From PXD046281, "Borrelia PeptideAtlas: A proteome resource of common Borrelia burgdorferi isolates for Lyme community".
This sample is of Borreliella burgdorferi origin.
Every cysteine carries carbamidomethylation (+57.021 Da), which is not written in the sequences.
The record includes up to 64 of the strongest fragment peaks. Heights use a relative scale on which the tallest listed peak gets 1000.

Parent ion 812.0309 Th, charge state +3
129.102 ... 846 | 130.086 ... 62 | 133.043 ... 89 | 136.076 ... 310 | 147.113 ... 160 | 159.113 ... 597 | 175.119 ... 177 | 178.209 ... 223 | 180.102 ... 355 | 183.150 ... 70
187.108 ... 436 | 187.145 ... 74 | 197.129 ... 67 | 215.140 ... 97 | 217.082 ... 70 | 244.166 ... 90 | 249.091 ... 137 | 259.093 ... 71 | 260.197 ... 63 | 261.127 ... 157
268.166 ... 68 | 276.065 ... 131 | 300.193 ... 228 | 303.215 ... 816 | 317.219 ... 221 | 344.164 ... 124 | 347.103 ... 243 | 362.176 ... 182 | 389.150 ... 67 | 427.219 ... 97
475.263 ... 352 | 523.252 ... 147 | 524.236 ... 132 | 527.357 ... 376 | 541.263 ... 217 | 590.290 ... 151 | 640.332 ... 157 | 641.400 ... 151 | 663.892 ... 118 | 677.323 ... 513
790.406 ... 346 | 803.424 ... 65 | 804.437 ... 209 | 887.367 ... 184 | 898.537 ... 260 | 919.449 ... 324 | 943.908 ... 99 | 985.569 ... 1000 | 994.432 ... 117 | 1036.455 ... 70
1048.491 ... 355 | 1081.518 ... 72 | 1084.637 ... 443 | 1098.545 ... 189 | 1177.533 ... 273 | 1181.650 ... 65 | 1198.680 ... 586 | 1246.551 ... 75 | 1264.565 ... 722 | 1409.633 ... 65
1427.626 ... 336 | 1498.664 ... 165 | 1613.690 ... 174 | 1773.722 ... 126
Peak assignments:
* 303.215 = y2
* 1264.565 = y11
* 159.113 = a2
* 677.323 = y6
* 187.108 = b2
* 1048.491 = y9
* 475.263 = y4
* 790.406 = y7
* 1427.626 = y12
* 919.449 = y8
* 136.076 = imm. Y
* 1177.533 = y10
* 347.103 = internal CDA
* 300.193 = b3
* 887.367 = y15^2
* 362.176 = internal LM[Oxidation]T
* 175.119 = y1
* 1613.690 = y14
* 1498.664 = y13
* 261.127 = internal LM[Oxidation]
* 590.290 = y5
* 249.091 = internal M[Oxidation]T
* 276.065 = internal CD
* 1773.722 = y15
* 344.164 = internal LM[Oxidation]T-18
* 994.432 = y17^2
* 943.908 = y16^2
* 215.140 = internal TL
* 133.043 = imm. C(cam)
* 1246.551 = y11-18
* 187.145 = internal TL-28
* 259.093 = internal EE
* 217.082 = internal SE
* 197.129 = internal TL-18
* 389.150 = internal LCD
Proposed sequence: SVLM[Oxidation]TLCDAYSEEELSDGDKR
Probability correct: 99%
Lower-ranked matches: none
Modified residues: oxidation on M4
Molecular formula: C99H160N26O41S2
Precursor mass error: +1.4 ppm
Measured neutral mass: 2433.071 Da
Stretches of unproven order: S1-V2, G18-D19